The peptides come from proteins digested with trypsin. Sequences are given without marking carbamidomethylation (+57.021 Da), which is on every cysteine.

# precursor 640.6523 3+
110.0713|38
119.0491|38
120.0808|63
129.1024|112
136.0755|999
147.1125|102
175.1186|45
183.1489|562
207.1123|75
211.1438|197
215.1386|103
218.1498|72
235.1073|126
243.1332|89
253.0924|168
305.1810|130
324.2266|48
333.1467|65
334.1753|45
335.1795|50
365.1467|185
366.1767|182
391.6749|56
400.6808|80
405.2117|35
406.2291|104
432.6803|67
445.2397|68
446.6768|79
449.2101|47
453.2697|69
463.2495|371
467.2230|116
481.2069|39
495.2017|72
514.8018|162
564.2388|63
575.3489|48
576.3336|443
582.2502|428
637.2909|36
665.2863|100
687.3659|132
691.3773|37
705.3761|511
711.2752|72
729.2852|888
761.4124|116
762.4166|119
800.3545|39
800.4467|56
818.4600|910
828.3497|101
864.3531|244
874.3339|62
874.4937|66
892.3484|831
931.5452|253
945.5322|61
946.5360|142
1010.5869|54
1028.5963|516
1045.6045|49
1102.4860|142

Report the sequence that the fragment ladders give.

In neutral form, the 3+ precursor at m/z 640.6523 has a mass of 1918.935 Da.

y series | from C-terminus | start H2O + H+ (19.018):
y1 147.1125: +128.0947 = K
y2 218.1498: +71.0373 = A
y3 305.1810: +87.0312 = S
y4 406.2291: +101.0481 = T
y5 463.2495: +57.0204 = G
y6 576.3336: +113.0841 = L/I
y7 705.3761: +129.0425 = E
y8 818.4600: +113.0839 = L/I
y9 931.5452: +113.0852 = L/I
y10 1028.5963: +97.0511 = P
Final y -> MH+: 891.35 = unidentified residues

b ladder, starting at 1.007 for a proton, read from the N-terminus:
b2 253.0924: +252.0851 = perhaps D + H (order unknown)
b3 366.1767: +113.0843 = L/I
b4 467.2230: +101.0463 = T
b5 582.2502: +115.0272 = D
b6 729.2852: +147.0350 = M(+15.99)
b7 892.3484: +163.0632 = Y
b9 1102.4860: +210.1376 = perhaps L/I + P (order unknown)

Partial sequence: [252.0851 Da]LTDM(+15.99)YPLLELGTSAK. Each L may be isoleucine.

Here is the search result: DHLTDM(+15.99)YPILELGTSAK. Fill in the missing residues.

Gap 252.0851 -> DH (252.086)
Peptide mass: 1918.935 Da (calculated).

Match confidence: confident, 99%
Labelled peaks: 110.0713 [immonium H], 129.1024 [y1-18], 136.0755 [immonium Y], 147.1125 [y1], 183.1489 [PI-28 internal], 211.1438 [PI internal], 215.1386 [LT internal], 218.1498 [y2], 243.1332 [LE internal], 253.0924 [b2], 305.1810 [y3], 324.2266 [PIL internal], 365.1467 [b6^2], 366.1767 [b3], 406.2291 [y4], 445.2397 [y5-18], 446.6768 [b7^2], 449.2101 [b4-18], 453.2697 [PILE internal], 463.2495 [y5], 467.2230 [b4], 495.2017 [b8^2], 514.8018 [y10^2], 564.2388 [b5-18], 576.3336 [y6], 582.2502 [b5], 665.2863 [b6-64], 687.3659 [y7-18], 705.3761 [y7], 711.2752 [b6-18], 729.2852 [b6], 800.4467 [y8-18], 818.4600 [y8], 828.3497 [b7-64], 864.3531 [a7], 874.3339 [b7-18], 892.3484 [b7], 931.5452 [y9], 1010.5869 [y10-18], 1028.5963 [y10], 1102.4860 [b9]